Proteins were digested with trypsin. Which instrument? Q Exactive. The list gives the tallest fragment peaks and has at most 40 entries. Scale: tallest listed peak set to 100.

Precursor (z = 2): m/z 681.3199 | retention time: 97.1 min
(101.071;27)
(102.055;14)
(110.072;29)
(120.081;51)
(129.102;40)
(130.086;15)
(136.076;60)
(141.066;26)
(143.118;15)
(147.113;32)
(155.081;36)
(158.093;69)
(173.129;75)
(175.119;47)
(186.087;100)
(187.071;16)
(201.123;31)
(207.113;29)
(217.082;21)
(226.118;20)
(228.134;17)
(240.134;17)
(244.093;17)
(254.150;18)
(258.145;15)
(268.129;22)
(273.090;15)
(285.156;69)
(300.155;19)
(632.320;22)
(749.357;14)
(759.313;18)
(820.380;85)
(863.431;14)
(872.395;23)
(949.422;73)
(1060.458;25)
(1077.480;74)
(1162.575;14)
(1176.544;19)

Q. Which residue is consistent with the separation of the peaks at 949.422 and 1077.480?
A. The gap equals 128.058 and corresponds to glutamine (Q), which has a residue mass of 128.059.

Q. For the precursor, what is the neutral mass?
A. 1360.625 Da, obtained as 2 × (m/z − 1.00728).

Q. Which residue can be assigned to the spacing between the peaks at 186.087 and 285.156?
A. The gap equals 99.069 and corresponds to valine (V), which has a residue mass of 99.068.

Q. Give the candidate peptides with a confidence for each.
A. NAVQEGMFYFR
How sure: secure

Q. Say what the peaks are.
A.
immonium Q	101.07
immonium E	102.06
immonium F	120.08
immonium Y	136.08
a2	158.09
y1	175.12
b2	186.09
int(EG)	187.07
int(VQ)	228.13
b3-NH3	268.13
b3	285.16
y4	632.32
y6	820.38
y7	949.42
y8-NH3	1060.46
y8	1077.48
y9	1176.54

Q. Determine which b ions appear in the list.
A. b2 and b3.

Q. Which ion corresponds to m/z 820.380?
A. The peak at m/z 820.380 comes from y6, that is, the last 6 residues (GMFYFR), charge 1+.

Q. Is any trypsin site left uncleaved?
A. Count: 0.

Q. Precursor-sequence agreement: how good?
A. By calculation the m/z is 681.3190, which means an error of +1.4 ppm.